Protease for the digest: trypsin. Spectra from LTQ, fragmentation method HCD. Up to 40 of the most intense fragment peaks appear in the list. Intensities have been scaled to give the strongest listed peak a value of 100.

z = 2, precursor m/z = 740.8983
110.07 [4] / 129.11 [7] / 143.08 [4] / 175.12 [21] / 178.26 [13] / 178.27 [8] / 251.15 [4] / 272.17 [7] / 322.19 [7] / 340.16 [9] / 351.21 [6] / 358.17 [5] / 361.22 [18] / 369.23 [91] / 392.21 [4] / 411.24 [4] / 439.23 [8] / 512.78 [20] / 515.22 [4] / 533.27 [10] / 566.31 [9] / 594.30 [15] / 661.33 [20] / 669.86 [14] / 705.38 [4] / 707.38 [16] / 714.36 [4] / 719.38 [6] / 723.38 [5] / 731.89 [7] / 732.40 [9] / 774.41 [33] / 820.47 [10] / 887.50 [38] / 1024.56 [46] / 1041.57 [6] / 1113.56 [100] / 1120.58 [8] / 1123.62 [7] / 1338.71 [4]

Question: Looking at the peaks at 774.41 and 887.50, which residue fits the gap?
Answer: For a gap of 113.09, the match is leucine or isoleucine (L/I), with residue mass 113.08.

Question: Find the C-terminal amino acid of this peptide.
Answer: Arginine, symbol R.

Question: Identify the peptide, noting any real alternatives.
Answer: AAGGTVHLIQGDVSR, confident

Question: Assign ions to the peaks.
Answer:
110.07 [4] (immonium H) / 129.11 [7] (?) / 143.08 [4] (b2) / 175.12 [21] (y1) / 178.26 [13] (?) / 178.27 [8] (?) / 251.15 [4] (int HL) / 272.17 [7] (?) / 322.19 [7] (?) / 340.16 [9] (b5-18) / 351.21 [6] (?) / 358.17 [5] (b5) / 361.22 [18] (y3) / 369.23 [91] (?) / 392.21 [4] (?) / 411.24 [4] (?) / 439.23 [8] (b6-18) / 512.78 [20] (y9^2+) / 515.22 [4] (?) / 533.27 [10] (y5) / 566.31 [9] (a7) / 594.30 [15] (b7) / 661.33 [20] (y6) / 669.86 [14] (y13^2+) / 705.38 [4] (y14^2+) / 707.38 [16] (b8) / 714.36 [4] (?) / 719.38 [6] (?) / 723.38 [5] (?) / 731.89 [7] (p-18^2+) / 732.40 [9] (p-18^2+ iso1) / 774.41 [33] (y7) / 820.47 [10] (b9) / 887.50 [38] (y8) / 1024.56 [46] (y9) / 1041.57 [6] (?) / 1113.56 [100] (?) / 1120.58 [8] (b12) / 1123.62 [7] (y10) / 1338.71 [4] (y13)

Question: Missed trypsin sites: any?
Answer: Count: 0.